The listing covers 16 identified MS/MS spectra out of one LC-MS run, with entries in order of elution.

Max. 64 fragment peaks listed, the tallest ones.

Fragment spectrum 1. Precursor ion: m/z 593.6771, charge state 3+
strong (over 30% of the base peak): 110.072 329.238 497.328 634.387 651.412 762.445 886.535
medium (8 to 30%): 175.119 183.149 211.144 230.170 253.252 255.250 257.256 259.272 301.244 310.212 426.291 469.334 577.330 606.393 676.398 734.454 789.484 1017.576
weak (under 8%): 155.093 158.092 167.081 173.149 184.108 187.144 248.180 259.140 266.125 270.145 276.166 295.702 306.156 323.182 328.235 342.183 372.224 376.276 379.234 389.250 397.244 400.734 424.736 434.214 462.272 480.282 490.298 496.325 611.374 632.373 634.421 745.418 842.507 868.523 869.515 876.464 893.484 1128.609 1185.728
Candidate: (tmt)-VPAHQMPIVSTLTR
Confidence: 99%
Backbone bonds with an ion: 13 of 13
Marked peaks: 175.12 = y1 | 276.17 = y2 | 389.25 = y3 | 490.30 = y4 | 577.33 = y5 | 676.40 = y6 | 789.48 = y7 | 886.54 = y8 | 1017.58 = y9 | 329.24 = b1 | 426.29 = b2 | 497.33 = b3 | 634.39 = b4 | 762.45 = b5 | 893.48 = b6 | 158.09 = y1-NH3 | 259.14 = y2-NH3 | 372.22 = y3-NH3 | 868.52 = y8-H2O | 869.52 = y8-NH3 | 1128.61 = y10-NH3 | 745.42 = b5-NH3 | 876.46 = b6-NH3 | 301.24 = a1 | 469.33 = a3 | 606.39 = a4 | 734.45 = a5 | 183.15 = int(PI-CO) | 211.14 = int(PI) | 266.13 = int(HQ) | 306.16 = int(PAH) | 310.21 = int(PIV) | 342.18 = int(MPI) | 397.24 = int(PIVS) | 434.21 = int(PAHQ) | 611.37 = int(PIVSTL) | 110.07 = Imm-H | 230.17 = cleaved tag

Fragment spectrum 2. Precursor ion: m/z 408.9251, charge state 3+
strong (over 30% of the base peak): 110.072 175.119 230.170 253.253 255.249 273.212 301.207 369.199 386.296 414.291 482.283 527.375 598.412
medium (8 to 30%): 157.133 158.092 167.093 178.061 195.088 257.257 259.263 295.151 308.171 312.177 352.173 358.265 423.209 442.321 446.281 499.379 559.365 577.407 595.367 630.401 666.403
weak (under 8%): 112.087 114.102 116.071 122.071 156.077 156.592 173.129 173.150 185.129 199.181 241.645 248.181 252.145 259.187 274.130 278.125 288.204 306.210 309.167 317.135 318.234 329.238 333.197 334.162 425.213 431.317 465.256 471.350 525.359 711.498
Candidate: (tmt)-SVITILGHR
Confidence: 98%
Backbone bonds with an ion: 5 of 8
Marked peaks: 175.12 = y1 | 312.18 = y2 | 156.59 = y2++ | 369.20 = y3 | 482.28 = y4 | 241.65 = y4++ | 595.37 = y5 | 630.40 = b4 | 158.09 = y1-NH3 | 295.15 = y2-NH3 | 352.17 = y3-NH3 | 465.26 = y4-NH3 | 308.17 = int(LGH) | 110.07 = Imm-H | 112.09 = Imm-R-NH3 | 230.17 = cleaved tag

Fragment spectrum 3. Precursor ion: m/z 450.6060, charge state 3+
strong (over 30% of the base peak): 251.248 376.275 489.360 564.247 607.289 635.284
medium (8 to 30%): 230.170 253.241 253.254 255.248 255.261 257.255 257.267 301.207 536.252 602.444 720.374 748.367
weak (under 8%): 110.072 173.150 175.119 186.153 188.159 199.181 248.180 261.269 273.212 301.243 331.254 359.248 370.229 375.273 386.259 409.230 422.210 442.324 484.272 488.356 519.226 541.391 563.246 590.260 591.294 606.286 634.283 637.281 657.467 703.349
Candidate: [+229.1629]-AC[+45.9877]NALLLK[+229.1629]
Confidence: 90%
Marked peaks: 376.28 = y1 | 489.36 = y2 | 602.44 = y3 | 301.21 = b1 | 564.25 = b3 | 635.28 = b4 | 748.37 = b5 | 359.25 = y1-NH3 | 273.21 = a1 | 422.21 = a2 | 536.25 = a3 | 607.29 = a4 | 720.37 = a5 | 230.17 = cleaved tag

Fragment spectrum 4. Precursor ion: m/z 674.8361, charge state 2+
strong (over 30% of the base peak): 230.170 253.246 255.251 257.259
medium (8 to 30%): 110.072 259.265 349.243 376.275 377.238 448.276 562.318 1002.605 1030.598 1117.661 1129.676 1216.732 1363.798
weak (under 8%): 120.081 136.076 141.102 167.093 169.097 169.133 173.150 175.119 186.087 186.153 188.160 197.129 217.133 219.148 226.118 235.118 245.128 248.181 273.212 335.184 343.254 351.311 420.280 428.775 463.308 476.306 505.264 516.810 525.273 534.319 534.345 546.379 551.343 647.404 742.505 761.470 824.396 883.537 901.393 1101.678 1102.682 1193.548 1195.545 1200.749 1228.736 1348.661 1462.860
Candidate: [+229.1629]-FANIC[+45.9877]C[+45.9877]K[+229.1629]
Confidence: 90%
Marked peaks: 376.28 = y1 | 525.27 = y2 | 901.39 = y5 | 377.24 = b1 | 448.28 = b2 | 562.32 = b3 | 824.40 = b5 | 349.24 = a1 | 420.28 = a2 | 534.32 = a3 | 1348.66 = p | 120.08 = Imm-F | 230.17 = cleaved tag
Probable co-eluting peptide: (tmt)-LRPGVMFVVPAGHPFVNIASK(tmt), charge 4, m/z 674.40; its peaks: 463.31 = y2 | 534.35 = y3 | 761.47 = y5 | 883.54 = b6 | 1129.68 = b8 | 1228.74 = b9

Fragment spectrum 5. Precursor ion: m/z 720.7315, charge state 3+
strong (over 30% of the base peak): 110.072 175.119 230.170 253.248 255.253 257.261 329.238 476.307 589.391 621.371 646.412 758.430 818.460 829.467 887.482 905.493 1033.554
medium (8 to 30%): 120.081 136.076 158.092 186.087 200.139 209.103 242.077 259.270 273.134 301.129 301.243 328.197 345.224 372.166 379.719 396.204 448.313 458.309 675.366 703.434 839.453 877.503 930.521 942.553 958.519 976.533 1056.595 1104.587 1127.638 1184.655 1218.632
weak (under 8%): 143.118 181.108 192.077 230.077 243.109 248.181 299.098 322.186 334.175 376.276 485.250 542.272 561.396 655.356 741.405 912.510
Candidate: (tmt)-VFLGGDSAGANIAHYLGIR
Confidence: 99%
Backbone bonds with an ion: 17 of 18
Marked peaks: 175.12 = y1 | 345.22 = y3 | 458.31 = y4 | 621.37 = y5 | 758.43 = y6 | 379.72 = y6++ | 829.47 = y7 | 942.55 = y8 | 1056.60 = y9 | 1127.64 = y10 | 1184.66 = y11 | 329.24 = b1 | 476.31 = b2 | 589.39 = b3 | 646.41 = b4 | 703.43 = b5 | 818.46 = b6 | 905.49 = b7 | 976.53 = b8 | 1033.55 = b9 | 1104.59 = b10 | 1218.63 = b11 | 158.09 = y1-NH3 | 328.20 = y3-NH3 | 741.41 = y6-NH3 | 887.48 = b7-H2O | 958.52 = b8-H2O | 301.24 = a1 | 448.31 = a2 | 561.40 = a3 | 877.50 = a7 | 181.11 = int(AH-CO) | 186.09 = int(AN) | 209.10 = int(AH) | 230.08 = int(GGD) | 243.11 = int(GAN) | 273.13 = int(HY-CO) | 301.13 = int(HY) | 322.19 = int(IAH) | 334.18 = int(YLG) | 372.17 = int(AHY) | 485.25 = int(IAHY) | 110.07 = Imm-H | 120.08 = Imm-F | 136.08 = Imm-Y | 230.17 = cleaved tag

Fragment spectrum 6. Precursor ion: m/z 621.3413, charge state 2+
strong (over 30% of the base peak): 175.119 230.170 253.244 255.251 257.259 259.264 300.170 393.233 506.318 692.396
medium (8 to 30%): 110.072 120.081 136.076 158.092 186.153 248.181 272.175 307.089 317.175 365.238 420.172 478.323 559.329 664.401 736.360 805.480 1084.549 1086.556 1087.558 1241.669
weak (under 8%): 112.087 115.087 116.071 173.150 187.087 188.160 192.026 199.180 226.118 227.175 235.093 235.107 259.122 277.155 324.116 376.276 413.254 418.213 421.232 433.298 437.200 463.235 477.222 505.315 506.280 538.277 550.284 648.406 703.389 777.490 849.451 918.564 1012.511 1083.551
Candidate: [+229.1629]-YLWILC[+45.9877]R
Confidence: 90%
Marked peaks: 175.12 = y1 | 324.12 = y2 | 437.20 = y3 | 550.28 = y4 | 736.36 = y5 | 849.45 = y6 | 393.23 = b1 | 506.32 = b2 | 692.40 = b3 | 805.48 = b4 | 918.56 = b5 | 158.09 = y1-NH3 | 307.09 = y2-NH3 | 420.17 = y3-NH3 | 365.24 = a1 | 478.32 = a2 | 664.40 = a3 | 777.49 = a4 | 1241.67 = p | 413.25 = int(LWI) | 112.09 = Imm-R-NH3 | 136.08 = Imm-Y | 230.17 = cleaved tag

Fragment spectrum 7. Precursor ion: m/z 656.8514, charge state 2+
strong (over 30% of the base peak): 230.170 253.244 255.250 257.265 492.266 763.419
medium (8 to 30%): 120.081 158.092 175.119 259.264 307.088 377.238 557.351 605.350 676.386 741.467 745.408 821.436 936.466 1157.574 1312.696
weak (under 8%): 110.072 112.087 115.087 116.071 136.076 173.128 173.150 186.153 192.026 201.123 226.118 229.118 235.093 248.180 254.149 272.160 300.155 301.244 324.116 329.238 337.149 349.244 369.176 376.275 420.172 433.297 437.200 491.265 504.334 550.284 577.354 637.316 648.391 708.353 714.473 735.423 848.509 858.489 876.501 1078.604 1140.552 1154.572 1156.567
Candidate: [+229.1629]-FDLASILC[+45.9877]R
Confidence: 90%
Marked peaks: 175.12 = y1 | 324.12 = y2 | 437.20 = y3 | 550.28 = y4 | 637.32 = y5 | 708.35 = y6 | 821.44 = y7 | 936.47 = y8 | 377.24 = b1 | 492.27 = b2 | 605.35 = b3 | 676.39 = b4 | 763.42 = b5 | 876.50 = b6 | 158.09 = y1-NH3 | 307.09 = y2-NH3 | 420.17 = y3-NH3 | 745.41 = b5-H2O | 858.49 = b6-H2O | 349.24 = a1 | 577.35 = a3 | 648.39 = a4 | 735.42 = a5 | 848.51 = a6 | 1312.70 = p | 254.15 = int(LAS-H2O) | 272.16 = int(LAS) | 300.16 = int(DLA) | 112.09 = Imm-R-NH3 | 120.08 = Imm-F | 230.17 = cleaved tag

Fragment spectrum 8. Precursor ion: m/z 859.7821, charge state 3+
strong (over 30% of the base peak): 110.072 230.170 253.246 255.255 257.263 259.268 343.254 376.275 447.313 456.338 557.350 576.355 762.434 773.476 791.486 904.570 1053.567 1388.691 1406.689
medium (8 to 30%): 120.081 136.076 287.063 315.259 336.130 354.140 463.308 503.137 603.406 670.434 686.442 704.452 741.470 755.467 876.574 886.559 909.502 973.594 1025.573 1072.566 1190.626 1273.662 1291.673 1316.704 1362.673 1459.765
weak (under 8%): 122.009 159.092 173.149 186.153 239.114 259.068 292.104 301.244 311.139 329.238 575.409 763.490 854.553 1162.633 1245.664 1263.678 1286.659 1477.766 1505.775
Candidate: [+229.1629]-ILFTSLC[+45.9877]HTDVYFWEAK[+229.1629]
Confidence: 90%
Marked peaks: 376.28 = y1 | 447.31 = y2 | 576.36 = y3 | 762.43 = y4 | 909.50 = y5 | 1072.57 = y6 | 1286.66 = y8 | 343.25 = b1 | 456.34 = b2 | 603.41 = b3 | 704.45 = b4 | 791.49 = b5 | 904.57 = b6 | 1053.57 = b7 | 1190.63 = b8 | 1291.67 = b9 | 1406.69 = b10 | 1505.78 = b11 | 686.44 = b4-H2O | 773.48 = b5-H2O | 886.56 = b6-H2O | 1273.66 = b9-H2O | 1388.69 = b10-H2O | 315.26 = a1 | 575.41 = a3 | 763.49 = a5 | 876.57 = a6 | 1025.57 = a7 | 1162.63 = a8 | 1263.68 = a9 | 1477.77 = a11 | 239.11 = int(HT) | 259.07 = int(C[+45.9877]H-CO) | 287.06 = int(C[+45.9877]H) | 311.14 = int(YF) | 336.13 = int(HTD-H2O) | 354.14 = int(HTD) | 503.14 = int(C[+45.9877]HTD) | 110.07 = Imm-H | 120.08 = Imm-F | 136.08 = Imm-Y | 159.09 = Imm-W | 230.17 = cleaved tag

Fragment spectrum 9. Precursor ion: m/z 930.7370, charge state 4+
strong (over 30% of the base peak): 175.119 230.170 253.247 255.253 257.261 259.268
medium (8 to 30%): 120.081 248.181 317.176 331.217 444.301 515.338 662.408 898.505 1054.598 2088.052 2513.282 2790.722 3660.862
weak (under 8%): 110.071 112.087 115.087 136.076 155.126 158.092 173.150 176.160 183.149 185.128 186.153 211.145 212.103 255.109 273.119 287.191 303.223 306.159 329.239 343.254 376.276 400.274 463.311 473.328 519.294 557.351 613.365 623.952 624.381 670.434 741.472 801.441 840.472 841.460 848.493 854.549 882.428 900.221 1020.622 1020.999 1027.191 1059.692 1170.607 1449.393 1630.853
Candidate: (tmt)-TLAFWLMDK(tmt)DMYDFMALDRPSTPLIDR
Confidence: 90%
Backbone bonds with an ion: 12 of 26
Marked peaks: 175.12 = y1 | 613.37 = y5 | 801.44 = y7 | 898.51 = y8 | 1054.60 = y9 | 1021.00 = y17++ | 2513.28 = y19 | 331.22 = b1 | 444.30 = b2 | 515.34 = b3 | 662.41 = b4 | 848.49 = b5 | 840.47 = b10++ | 158.09 = y1-NH3 | 273.12 = y2-NH3 | 519.29 = y9-NH3++ | 303.22 = a1 | 112.09 = Imm-R-NH3 | 120.08 = Imm-F | 136.08 = Imm-Y | 230.17 = cleaved tag

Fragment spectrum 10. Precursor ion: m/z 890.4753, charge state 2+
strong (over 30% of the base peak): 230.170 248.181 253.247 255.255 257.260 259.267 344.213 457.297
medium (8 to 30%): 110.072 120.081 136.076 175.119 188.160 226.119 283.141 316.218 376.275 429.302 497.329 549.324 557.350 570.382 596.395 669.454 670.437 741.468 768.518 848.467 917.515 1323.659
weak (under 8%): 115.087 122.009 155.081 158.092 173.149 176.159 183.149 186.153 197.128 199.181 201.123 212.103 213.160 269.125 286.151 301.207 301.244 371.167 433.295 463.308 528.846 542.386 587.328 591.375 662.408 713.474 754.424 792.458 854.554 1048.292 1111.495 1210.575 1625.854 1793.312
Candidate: [+229.1629]-NLIVVC[+45.9877]FEVNAQR
Confidence: 90%
Marked peaks: 175.12 = y1 | 587.33 = y5 | 1111.50 = y9 | 1210.58 = y10 | 1323.66 = y11 | 344.21 = b1 | 457.30 = b2 | 570.38 = b3 | 669.45 = b4 | 768.52 = b5 | 917.52 = b6 | 158.09 = y1-NH3 | 286.15 = y2-NH3 | 316.22 = a1 | 429.30 = a2 | 542.39 = a3 | 120.08 = Imm-F | 230.17 = cleaved tag

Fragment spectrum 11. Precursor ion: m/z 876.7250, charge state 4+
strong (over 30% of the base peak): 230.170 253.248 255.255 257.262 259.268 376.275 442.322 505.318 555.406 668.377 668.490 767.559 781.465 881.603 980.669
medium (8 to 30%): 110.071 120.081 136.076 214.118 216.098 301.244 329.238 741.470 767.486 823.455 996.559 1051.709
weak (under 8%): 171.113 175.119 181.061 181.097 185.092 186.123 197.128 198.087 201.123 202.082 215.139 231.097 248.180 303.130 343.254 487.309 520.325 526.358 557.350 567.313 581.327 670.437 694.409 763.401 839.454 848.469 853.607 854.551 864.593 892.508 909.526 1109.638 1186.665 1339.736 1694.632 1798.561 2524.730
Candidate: [+229.1629]-VLIIVNVASQC[+45.9877]GLTNSNYTELSQLYEK[+229.1629]
Confidence: 90%
Marked peaks: 376.28 = y1 | 505.32 = y2 | 668.38 = y3 | 781.47 = y4 | 909.53 = y5 | 996.56 = y6 | 1109.64 = y7 | 1339.74 = y9 | 329.24 = b1 | 442.32 = b2 | 555.41 = b3 | 668.49 = b4 | 767.56 = b5 | 881.60 = b6 | 980.67 = b7 | 1051.71 = b8 | 487.31 = y2-H2O | 301.24 = a1 | 853.61 = a6 | 171.11 = int(VA) | 186.12 = int(VN-CO) | 197.13 = int(LT-H2O) | 198.09 = int(SQ-H2O) | 201.12 = int(LS) | 202.08 = int(NS) | 214.12 = int(VN) | 215.14 = int(LT) | 216.10 = int(SQ) | 231.10 = int(TE) | 303.13 = int(TNS) | 136.08 = Imm-Y | 230.17 = cleaved tag

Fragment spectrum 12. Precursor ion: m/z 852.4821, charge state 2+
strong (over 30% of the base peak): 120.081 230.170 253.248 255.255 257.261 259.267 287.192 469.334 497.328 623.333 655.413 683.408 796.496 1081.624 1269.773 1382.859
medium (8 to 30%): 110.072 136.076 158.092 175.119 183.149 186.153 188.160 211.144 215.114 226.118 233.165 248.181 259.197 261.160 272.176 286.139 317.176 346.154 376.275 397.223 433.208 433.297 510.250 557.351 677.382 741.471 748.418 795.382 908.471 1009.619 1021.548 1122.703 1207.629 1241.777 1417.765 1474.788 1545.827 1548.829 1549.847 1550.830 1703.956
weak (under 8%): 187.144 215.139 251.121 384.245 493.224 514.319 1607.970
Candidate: (tmt)-GPLWILGDIFMGR
Confidence: 99%
Backbone bonds with an ion: 9 of 12
Marked peaks: 175.12 = y1 | 510.25 = y4 | 623.33 = y5 | 795.38 = y7 | 908.47 = y8 | 1021.55 = y9 | 1207.63 = y10 | 1417.77 = y12 | 287.19 = b1 | 384.25 = b2 | 497.33 = b3 | 683.41 = b4 | 796.50 = b5 | 1081.62 = b8 | 158.09 = y1-NH3 | 215.11 = y2-NH3 | 346.15 = y3-NH3 | 493.22 = y4-NH3 | 259.20 = a1 | 469.33 = a3 | 655.41 = a4 | 1703.96 = p | 286.14 = int(LGD) | 397.22 = int(PLW) | 433.21 = int(GDIF) | 120.08 = Imm-F | 230.17 = cleaved tag

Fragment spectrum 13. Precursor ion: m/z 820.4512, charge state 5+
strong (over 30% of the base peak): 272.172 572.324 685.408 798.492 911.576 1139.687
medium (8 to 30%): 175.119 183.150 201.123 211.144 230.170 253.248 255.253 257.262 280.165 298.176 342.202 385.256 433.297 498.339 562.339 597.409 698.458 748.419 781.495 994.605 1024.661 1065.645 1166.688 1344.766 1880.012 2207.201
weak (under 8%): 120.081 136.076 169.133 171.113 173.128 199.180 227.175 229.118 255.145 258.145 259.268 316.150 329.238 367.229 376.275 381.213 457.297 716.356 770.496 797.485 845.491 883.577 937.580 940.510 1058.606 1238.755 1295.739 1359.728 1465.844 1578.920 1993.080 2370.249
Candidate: (tmt)-HYADLSAK(tmt)PFFSGLVDYIISGPVVAMIWEGK(tmt)
Confidence: 90%
Backbone bonds with an ion: 11 of 30
Marked peaks: 376.28 = y1 | 433.30 = y2 | 562.34 = y3 | 748.42 = y4 | 367.23 = b1 | 716.36 = b4 | 1344.77 = b8 | 1880.01 = b13 | 940.51 = b13++ | 1993.08 = b14 | 2207.20 = b16 | 2370.25 = b17 | 120.08 = Imm-F | 136.08 = Imm-Y | 230.17 = cleaved tag
Probable co-eluting peptide: (tmt)-VQDLLLLDVTPLSLGLETAGGVM(ox)TVLIPR, charge 4, m/z 820.48; its peaks: 175.12 = y1 | 272.17 = y2 | 385.26 = y3 | 457.30 = b2 | 498.34 = y4 | 572.32 = b3 | 597.41 = y5 | 685.41 = b4 | 698.46 = y6 | 798.49 = b5 | 845.49 = y7 | 911.58 = b6 | 1024.66 = b7 | 1058.61 = y10 | 1139.69 = b8 | 1238.76 = b9 | 1359.73 = y13

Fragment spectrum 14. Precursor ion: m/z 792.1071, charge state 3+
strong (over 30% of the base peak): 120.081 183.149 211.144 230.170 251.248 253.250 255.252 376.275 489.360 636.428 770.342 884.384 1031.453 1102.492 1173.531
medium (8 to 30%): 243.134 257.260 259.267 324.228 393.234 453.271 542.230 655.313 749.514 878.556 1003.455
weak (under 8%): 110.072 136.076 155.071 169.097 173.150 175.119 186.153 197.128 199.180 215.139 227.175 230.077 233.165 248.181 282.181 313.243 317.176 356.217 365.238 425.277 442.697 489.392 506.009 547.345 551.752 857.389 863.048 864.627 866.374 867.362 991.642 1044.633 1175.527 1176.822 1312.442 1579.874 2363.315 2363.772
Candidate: [+229.1629]-YC[+45.9877]LDNFAAPLLEIFLK[+229.1629]
Confidence: 90%
Marked peaks: 376.28 = y1 | 489.36 = y2 | 636.43 = y3 | 749.51 = y4 | 878.56 = y5 | 991.64 = y6 | 393.23 = b1 | 542.23 = b2 | 655.31 = b3 | 770.34 = b4 | 884.38 = b5 | 1031.45 = b6 | 1102.49 = b7 | 1173.53 = b8 | 866.37 = b5-H2O | 867.36 = b5-NH3 | 365.24 = a1 | 1003.46 = a6 | 169.10 = int(AP) | 183.15 = int(PL-CO) | 199.18 = int(LL-CO) | 211.14 = int(PL) | 215.14 = int(LE-CO) | 227.18 = int(LL) | 230.08 = int(DN) | 243.13 = int(LE) | 282.18 = int(APL) | 324.23 = int(PLL) | 356.22 = int(LLE) | 453.27 = int(PLLE) | 120.08 = Imm-F | 136.08 = Imm-Y | 230.17 = cleaved tag

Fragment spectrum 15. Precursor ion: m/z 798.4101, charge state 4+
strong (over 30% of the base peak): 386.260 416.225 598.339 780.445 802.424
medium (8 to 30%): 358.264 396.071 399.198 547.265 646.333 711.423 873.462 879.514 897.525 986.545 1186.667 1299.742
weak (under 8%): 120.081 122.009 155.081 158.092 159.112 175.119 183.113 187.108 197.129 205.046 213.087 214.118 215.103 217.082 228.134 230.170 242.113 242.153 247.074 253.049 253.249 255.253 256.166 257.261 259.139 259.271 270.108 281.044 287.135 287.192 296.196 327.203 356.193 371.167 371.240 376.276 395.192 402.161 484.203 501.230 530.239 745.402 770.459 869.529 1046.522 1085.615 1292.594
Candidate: [+229.1629]-GVPDISVC[+45.9877]MDVDTANVLTVLAGVVMPGSR
Confidence: 90%
Marked peaks: 175.12 = y1 | 416.23 = y4 | 547.27 = y5 | 646.33 = y6 | 745.40 = y7 | 802.42 = y8 | 873.46 = y9 | 986.55 = y10 | 1085.62 = y11 | 1186.67 = y12 | 1299.74 = y13 | 287.19 = b1 | 386.26 = b2 | 598.34 = b4 | 711.42 = b5 | 897.53 = b7 | 1046.52 = b8 | 1292.59 = b10 | 158.09 = y1-NH3 | 399.20 = y4-NH3 | 530.24 = y5-NH3 | 780.45 = b6-H2O | 879.51 = b7-H2O | 358.26 = a2 | 869.53 = a7 | 155.08 = int(PG) | 159.11 = int(SV-CO) | 187.11 = int(SV) | 197.13 = int(VP) | 213.09 = int(PD) | 214.12 = int(NV) | 215.10 = int(DV) | 217.08 = int(DT) | 228.13 = int(AGV) | 242.11 = int(PGS) | 247.07 = int(MD) | 253.05 = int(C[+45.9877]M-CO) | 256.17 = int(GVV) | 281.04 = int(C[+45.9877]M) | 287.14 = int(TAN) | 327.20 = int(NVL) | 396.07 = int(C[+45.9877]MD) | 402.16 = int(DTAN) | 230.17 = cleaved tag

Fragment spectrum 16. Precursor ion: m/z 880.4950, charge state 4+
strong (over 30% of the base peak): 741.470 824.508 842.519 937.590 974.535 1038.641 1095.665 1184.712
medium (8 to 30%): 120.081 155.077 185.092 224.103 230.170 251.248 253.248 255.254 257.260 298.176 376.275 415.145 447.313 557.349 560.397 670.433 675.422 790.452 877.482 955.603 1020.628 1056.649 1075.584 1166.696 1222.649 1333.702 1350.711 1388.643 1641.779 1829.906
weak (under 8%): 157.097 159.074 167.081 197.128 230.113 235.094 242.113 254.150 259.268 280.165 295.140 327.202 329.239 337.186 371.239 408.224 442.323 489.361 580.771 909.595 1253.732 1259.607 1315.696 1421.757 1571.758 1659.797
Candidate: [+229.1629]-VIDLATLTGAC[+45.9877]IIALGPSIAGAFTPSDDLAK[+229.1629]
Confidence: 90%
Marked peaks: 376.28 = y1 | 447.31 = y2 | 560.40 = y3 | 675.42 = y4 | 790.45 = y5 | 877.48 = y6 | 974.54 = y7 | 1075.58 = y8 | 1222.65 = y9 | 1350.71 = y11 | 1421.76 = y12 | 329.24 = b1 | 442.32 = b2 | 557.35 = b3 | 670.43 = b4 | 741.47 = b5 | 842.52 = b6 | 955.60 = b7 | 1056.65 = b8 | 1184.71 = b10 | 1333.70 = b11 | 824.51 = b6-H2O | 937.59 = b7-H2O | 1038.64 = b8-H2O | 1095.67 = b9-H2O | 1166.70 = b10-H2O | 1315.70 = b11-H2O | 157.10 = int(PS-CO) | 167.08 = int(PS-H2O) | 185.09 = int(PS) | 224.10 = int(GPS-H2O) | 230.11 = int(TGA) | 242.11 = int(GPS) | 280.17 = int(PSI-H2O) | 298.18 = int(PSI) | 415.15 = int(PSDD) | 120.08 = Imm-F | 230.17 = cleaved tag
Probable co-eluting peptide: (tmt)-YMQQHNEVELSALGMAIATVVTVAEILK(tmt), charge 4, m/z 879.99; its peaks: 489.36 = y2 | 1259.61 = b8 | 1388.64 = b9 | 1659.80 = b12 | 1829.91 = b14

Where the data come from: Species sampled: Lathyrus oleraceus subsp. oleraceus. Experimental condition: material: seed protein isolate. For digestion, trypsin was used. MS used: Q Exactive.